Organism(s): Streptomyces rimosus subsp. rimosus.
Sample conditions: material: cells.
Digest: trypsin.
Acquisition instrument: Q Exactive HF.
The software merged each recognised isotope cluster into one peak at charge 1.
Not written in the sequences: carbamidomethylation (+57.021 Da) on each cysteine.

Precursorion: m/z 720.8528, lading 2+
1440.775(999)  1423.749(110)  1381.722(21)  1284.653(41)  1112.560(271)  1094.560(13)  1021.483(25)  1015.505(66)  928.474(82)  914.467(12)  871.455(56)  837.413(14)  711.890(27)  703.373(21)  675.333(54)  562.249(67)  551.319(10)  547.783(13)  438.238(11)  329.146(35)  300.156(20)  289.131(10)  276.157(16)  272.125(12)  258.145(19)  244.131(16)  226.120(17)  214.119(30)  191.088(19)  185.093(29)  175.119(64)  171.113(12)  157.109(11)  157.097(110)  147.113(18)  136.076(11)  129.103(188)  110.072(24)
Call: GVGDPSGPVLGNDEK
Chance of being right: 99%
PTMs: none
Chemical formula: C60H97N17O24
Error: +1.3 ppm
Intensity explained: 43%
Cleavages seen: 10 of 14
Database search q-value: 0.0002
Precursor neutral mass: 1439.691 Da
Explained peaks: a2 = 129.103; y1 = 147.113; b2 = 157.097; int LG = 171.113; int PS = 185.093; b3 = 214.119; y2-18 = 258.145; int VGD = 272.125; y2 = 276.157; b4 = 329.146; int PSGPV = 438.238; y11-18^2+ = 547.783; int PSGPVL = 551.319; y5 = 562.249; y6 = 675.333; y8 = 871.455; y9 = 928.474; y10 = 1015.505; y11 = 1112.560